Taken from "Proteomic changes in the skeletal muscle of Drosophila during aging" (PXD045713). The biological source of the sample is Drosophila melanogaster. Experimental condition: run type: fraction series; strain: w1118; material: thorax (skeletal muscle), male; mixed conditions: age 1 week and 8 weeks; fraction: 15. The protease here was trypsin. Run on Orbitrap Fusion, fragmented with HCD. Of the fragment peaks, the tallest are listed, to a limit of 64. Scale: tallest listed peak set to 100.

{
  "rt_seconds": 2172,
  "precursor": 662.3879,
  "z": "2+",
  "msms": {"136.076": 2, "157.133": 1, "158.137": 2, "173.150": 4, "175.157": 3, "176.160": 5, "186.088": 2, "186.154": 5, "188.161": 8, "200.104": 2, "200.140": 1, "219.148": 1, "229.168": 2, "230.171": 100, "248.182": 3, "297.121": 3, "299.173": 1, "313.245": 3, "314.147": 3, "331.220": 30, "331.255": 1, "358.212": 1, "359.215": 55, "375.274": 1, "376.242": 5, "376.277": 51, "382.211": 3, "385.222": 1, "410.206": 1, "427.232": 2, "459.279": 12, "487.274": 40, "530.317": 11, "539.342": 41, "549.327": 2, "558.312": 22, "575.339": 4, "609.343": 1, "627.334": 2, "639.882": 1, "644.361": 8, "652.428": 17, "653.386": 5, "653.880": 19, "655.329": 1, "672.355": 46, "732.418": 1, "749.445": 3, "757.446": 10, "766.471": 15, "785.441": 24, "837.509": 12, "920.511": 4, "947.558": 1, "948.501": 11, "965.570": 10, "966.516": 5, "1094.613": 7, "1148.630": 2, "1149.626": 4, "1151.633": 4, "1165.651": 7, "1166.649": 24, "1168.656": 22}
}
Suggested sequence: (tmt)-EQANLYK(tmt) [0.99]
Modified residues: a TMT 6/10/11-plex tag on the N-terminus and a TMT 6/10/11-plex tag on K7; Calculated mass: 1322.7600 Da; Precursor error: +0.9 ppm; Cleavages seen: 6 of 6; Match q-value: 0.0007; Source protein: 2-oxoglutarate dehydrogenase, mitochondrial (Ogdh1, A8JNU6); Organism: Drosophila melanogaster; Residues whose order the peaks leave open: none
Fragment assignments: 136.08 Imm-Y, 186.09 internal-AN, 200.10 internal-QA, 230.17 whole tag, 299.17 internal-ANL, 314.15 internal-QAN, 331.22 a1, 359.22 b1, 376.28 y1, 427.23 internal-QANL, 459.28 a2, 487.27 b2, 530.32 a3, 539.34 y2, 558.31 b3, 644.36 a4, 652.43 y3, 653.39 p-H2O++, 653.88 p-NH3++, 655.33 b4-NH3, 672.36 b4, 749.45 y4-NH3, 757.45 a5, 766.47 y4, 785.44 b5, 837.51 y5, 920.51 a6, 948.50 b6, 965.57 y6